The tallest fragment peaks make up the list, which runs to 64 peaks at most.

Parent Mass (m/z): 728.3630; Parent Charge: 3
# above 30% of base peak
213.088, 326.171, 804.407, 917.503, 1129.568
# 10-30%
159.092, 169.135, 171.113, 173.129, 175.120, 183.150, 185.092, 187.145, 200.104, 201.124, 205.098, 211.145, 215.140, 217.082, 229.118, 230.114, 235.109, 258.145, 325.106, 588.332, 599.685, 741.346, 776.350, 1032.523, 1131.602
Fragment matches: {"588.33": "y5", "804.41": "y7 +TD", "917.50": "y8 +L", "1032.52": "y9 +D", "1129.57": "y10 +P", "215.14": "b2 +LT", "258.15": "y2-H2O", "326.17": "b3-NH3", "776.35": "b7-H2O", "187.15": "a2", "183.15": "LP-CO internal", "185.09": "PD-CO internal", "200.10": "AQ internal", "201.12": "DL-CO internal", "211.15": "LP internal", "213.09": "PD internal", "217.08": "TD internal", "229.12": "DL internal", "230.11": "TQ internal", "235.11": "FS internal"}
Candidate: LTQGC[Carbamidomethyl]FSFLPDLTDAQIEK (probable)
Modified residues: carbamidomethylation on C5; Formula: C97H151N23O32S; Monoisotopic mass: 2182.0616 Da; Precursor mass error: +2.5 ppm; Explained intensity: 79%; Bonds covered: 6 of 18; Stretches of unproven order: L1-T2, Q3-L9, T13-D14, A15-K19

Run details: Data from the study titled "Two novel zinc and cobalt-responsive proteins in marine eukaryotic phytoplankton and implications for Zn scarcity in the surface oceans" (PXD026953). Log-phase biomass pooled from duplicate cultures; SDS/HEPES lysis, DTT/iodoacetamide, magnetic bead (SP3-like) cleanup, overnight trypsin digestion; reverse-phase LC-MS/MS on a Q Exactive, technical triplicate injections, spectral counting. Conditions of this sample: organism: Thalassiosira pseudonana; strain: CCMP1335; material: whole cells; treatment: cobalt added (no zinc); time: log phase; medium: EDTA-buffered trace metal seawater medium. Digestion protease: trypsin. The spectra were recorded on Q Exactive.